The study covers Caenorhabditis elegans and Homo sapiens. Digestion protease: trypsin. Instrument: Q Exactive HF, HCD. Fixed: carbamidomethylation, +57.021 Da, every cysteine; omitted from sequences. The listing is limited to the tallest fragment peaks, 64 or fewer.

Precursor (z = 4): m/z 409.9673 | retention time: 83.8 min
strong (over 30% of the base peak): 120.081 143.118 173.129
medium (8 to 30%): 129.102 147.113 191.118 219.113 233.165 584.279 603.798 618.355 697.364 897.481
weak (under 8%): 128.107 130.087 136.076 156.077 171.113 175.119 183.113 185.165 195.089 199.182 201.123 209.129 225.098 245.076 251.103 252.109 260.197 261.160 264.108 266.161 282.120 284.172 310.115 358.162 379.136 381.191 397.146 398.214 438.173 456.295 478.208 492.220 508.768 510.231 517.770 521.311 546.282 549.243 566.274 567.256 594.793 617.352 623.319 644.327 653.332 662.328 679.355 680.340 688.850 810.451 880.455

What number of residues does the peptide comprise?
It contains 15 residues.

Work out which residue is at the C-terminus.
K (lysine).

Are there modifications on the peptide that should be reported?
Reportable modification: yes; deamidation on N5.

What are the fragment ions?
{"120.081": "Imm-F", "129.102": "y1-H2O", "130.087": "y1-NH3", "143.118": "int(AV-CO)", "147.113": "y1", "171.113": "int(AV)", "173.129": "int(SI-CO)", "183.113": "int(SI-H2O)", "191.118": "int(FA-CO)", "195.089": "int(GH)", "201.123": "int(SI)", "219.113": "int(FA)", "225.098": "int(HS)", "233.165": "a2", "252.109": "int(NH)", "261.160": "b2", "264.108": "int(GHS-H2O)", "266.161": "y2-H2O", "282.120": "int(GHS)", "284.172": "y2", "310.115": "int(N[Deamidated]GH)", "381.191": "y3-NH3", "397.146": "int(N[Deamidated]GHS)", "398.214": "y3", "438.173": "int(GENH)", "508.768": "y9-H2O(2+)", "510.231": "y4-NH3", "517.770": "y9(2+)", "566.274": "y5-H2O", "567.256": "y5-NH3", "584.279": "y5", "594.793": "y11-H2O(2+)", "603.798": "y11(2+)", "644.327": "y12-H2O(2+)", "653.332": "y12(2+)", "679.355": "y6-H2O", "680.340": "y6-NH3", "688.850": "y13(2+)", "697.364": "y6", "810.451": "y7", "880.455": "y8-NH3", "897.481": "y8"}

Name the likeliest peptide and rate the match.
- IFAVN[Deamidated]GHSIIGENHK (fairly confident, 95%)

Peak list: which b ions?
b2.

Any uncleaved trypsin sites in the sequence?
None present.